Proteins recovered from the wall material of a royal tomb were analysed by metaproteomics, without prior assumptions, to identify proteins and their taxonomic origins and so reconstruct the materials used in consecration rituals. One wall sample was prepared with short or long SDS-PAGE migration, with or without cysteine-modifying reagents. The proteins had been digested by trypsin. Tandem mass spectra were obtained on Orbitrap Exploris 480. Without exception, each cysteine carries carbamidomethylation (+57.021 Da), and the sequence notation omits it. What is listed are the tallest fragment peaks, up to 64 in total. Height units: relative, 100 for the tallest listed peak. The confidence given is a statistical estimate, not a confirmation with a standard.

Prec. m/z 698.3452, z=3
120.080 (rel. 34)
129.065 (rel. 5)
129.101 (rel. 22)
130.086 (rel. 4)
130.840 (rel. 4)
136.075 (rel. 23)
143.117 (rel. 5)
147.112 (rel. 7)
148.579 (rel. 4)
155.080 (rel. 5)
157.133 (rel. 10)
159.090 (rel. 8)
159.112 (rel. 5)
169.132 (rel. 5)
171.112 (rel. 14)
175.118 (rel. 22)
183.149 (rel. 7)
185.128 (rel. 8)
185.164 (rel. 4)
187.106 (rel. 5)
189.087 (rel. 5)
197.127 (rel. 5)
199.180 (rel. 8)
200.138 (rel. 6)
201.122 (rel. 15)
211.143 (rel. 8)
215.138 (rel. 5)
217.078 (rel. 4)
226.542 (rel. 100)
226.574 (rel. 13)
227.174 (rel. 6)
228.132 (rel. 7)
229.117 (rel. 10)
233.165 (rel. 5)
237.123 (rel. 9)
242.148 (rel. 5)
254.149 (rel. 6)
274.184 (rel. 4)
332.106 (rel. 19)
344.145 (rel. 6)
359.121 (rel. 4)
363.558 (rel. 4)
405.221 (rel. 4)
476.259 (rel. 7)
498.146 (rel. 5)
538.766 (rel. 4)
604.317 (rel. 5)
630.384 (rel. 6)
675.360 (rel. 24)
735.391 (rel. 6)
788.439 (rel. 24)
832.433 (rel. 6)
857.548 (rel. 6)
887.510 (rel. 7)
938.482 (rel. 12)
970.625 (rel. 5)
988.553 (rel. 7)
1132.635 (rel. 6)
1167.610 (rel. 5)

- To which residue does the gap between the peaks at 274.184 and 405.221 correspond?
  A residue mass of 131.040, that of methionine (M), matches the observed gap of 131.037.

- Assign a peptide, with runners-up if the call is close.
  TDDVAGDGTTTATVLAQAMVR - 99%

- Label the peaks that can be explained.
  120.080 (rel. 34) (?)
129.065 (rel. 5) (?)
129.101 (rel. 22) (?)
130.086 (rel. 4) (?)
130.840 (rel. 4) (?)
136.075 (rel. 23) (?)
143.117 (rel. 5) (?)
147.112 (rel. 7) (?)
148.579 (rel. 4) (?)
155.080 (rel. 5) (?)
157.133 (rel. 10) (?)
159.090 (rel. 8) (?)
159.112 (rel. 5) (?)
169.132 (rel. 5) (?)
171.112 (rel. 14) (?)
175.118 (rel. 22) (y1)
183.149 (rel. 7) (?)
185.128 (rel. 8) (?)
185.164 (rel. 4) (?)
187.106 (rel. 5) (?)
189.087 (rel. 5) (a2)
197.127 (rel. 5) (?)
199.180 (rel. 8) (?)
200.138 (rel. 6) (?)
201.122 (rel. 15) (?)
211.143 (rel. 8) (?)
215.138 (rel. 5) (?)
217.078 (rel. 4) (b2)
226.542 (rel. 100) (?)
226.574 (rel. 13) (?)
227.174 (rel. 6) (?)
228.132 (rel. 7) (internal VAG)
229.117 (rel. 10) (?)
233.165 (rel. 5) (?)
237.123 (rel. 9) (?)
242.148 (rel. 5) (?)
254.149 (rel. 6) (?)
274.184 (rel. 4) (y2)
332.106 (rel. 19) (b3)
344.145 (rel. 6) (?)
359.121 (rel. 4) (?)
363.558 (rel. 4) (?)
405.221 (rel. 4) (y3)
476.259 (rel. 7) (y4)
498.146 (rel. 5) (?)
538.766 (rel. 4) (?)
604.317 (rel. 5) (y5)
630.384 (rel. 6) (?)
675.360 (rel. 24) (y6)
735.391 (rel. 6) (?)
788.439 (rel. 24) (y7)
832.433 (rel. 6) (?)
857.548 (rel. 6) (?)
887.510 (rel. 7) (y8)
938.482 (rel. 12) (?)
970.625 (rel. 5) (?)
988.553 (rel. 7) (y9)
1132.635 (rel. 6) (?)
1167.610 (rel. 5) (?)

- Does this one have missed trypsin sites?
  Zero missed sites.

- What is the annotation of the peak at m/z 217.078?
  The peak at m/z 217.078 belongs to b2, i.e. the first 2 residues (TD), charge 1+.

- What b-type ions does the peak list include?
  b2 and b3.